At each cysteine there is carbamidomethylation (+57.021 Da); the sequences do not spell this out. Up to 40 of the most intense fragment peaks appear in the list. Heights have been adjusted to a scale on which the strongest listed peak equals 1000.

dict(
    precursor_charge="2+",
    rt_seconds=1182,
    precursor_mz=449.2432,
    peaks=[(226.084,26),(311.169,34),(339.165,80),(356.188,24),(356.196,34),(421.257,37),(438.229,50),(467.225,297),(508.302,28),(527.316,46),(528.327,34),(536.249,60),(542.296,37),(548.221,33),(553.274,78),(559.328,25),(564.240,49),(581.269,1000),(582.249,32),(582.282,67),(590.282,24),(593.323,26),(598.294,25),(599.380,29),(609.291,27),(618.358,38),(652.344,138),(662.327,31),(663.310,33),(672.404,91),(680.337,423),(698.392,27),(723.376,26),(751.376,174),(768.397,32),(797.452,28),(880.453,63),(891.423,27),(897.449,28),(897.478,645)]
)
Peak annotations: {"b5": 581.269, "precursor": 897.478, "b6": 680.337, "b4": 467.225, "b7": 751.376, "a6": 652.344, "y6": 672.404, "b3": 339.165, "a5": 553.274, "b5-NH3": 564.240, "y5-NH3": 542.296, "internal IQN": 356.196, "a3": 311.169, "b6-NH3": 663.310, "b6-H2O": 662.327, "b2": 226.084, "a7": 723.376, "y5": 559.328}
Best match: QD[-18.0106]IQNVAK
Assignment confidence: probable
Elemental formula: C38H64N12O13
Calculated mass: 896.4716 Da
Precursor mass error: +0.3 ppm
Cleavages seen: 6 of 7
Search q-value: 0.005
Organism: Chryseobacterium nematophagum
Measured neutral mass: 896.472 Da
Order not fixed by the main ion series: Q1-D2

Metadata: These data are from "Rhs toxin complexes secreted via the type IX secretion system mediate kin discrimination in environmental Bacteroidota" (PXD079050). Origin (species): Chryseobacterium nematophagum. Sample details: material: culture supernatant (secreted proteins); time: overnight culture; extract: TCA precipitation. Digestion was done with trypsin. Mass spectrometer: timsTOF HT.